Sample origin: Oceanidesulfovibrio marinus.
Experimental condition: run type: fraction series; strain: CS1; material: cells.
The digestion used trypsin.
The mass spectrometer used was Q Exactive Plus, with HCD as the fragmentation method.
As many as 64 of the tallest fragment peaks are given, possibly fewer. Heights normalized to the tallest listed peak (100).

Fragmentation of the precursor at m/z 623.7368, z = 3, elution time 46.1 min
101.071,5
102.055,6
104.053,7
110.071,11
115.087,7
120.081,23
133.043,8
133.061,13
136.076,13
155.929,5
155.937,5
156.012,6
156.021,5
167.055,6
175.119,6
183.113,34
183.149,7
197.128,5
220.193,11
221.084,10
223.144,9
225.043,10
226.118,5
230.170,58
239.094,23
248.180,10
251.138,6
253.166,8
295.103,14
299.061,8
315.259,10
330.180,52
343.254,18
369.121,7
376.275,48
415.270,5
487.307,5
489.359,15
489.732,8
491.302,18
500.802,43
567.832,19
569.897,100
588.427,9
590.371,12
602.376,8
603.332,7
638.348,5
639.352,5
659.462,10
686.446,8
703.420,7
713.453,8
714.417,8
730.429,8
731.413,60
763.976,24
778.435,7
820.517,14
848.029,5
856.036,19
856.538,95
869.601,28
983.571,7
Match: [TMT6plex]-LTSAEIRPLAVLK[TMT6plex] (99%)
PTMs: a TMT 6/10/11-plex tag on the N-terminus and a TMT 6/10/11-plex tag on K13
Explained intensity: 44%
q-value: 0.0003
Source protein: Uncharacterized protein (E8L03_00425, A0ABX6NA57)
Species: Oceanidesulfovibrio marinus
Measured neutral mass: 1868.189 Da
What each peak is: 102.055 [imm E] | 230.170 [tag ion] | 315.259 [a1] | 343.254 [b1] | 376.275 [y1] | 489.359 [y2] | 500.802 [b7++] | 569.897 [y8++] | 588.427 [y3] | 602.376 [b4] | 659.462 [y4] | 703.420 [a5] | 713.453 [y11++] | 731.413 [b5] | 763.976 [y12++] | 869.601 [y6] | 983.571 [b7-NH3]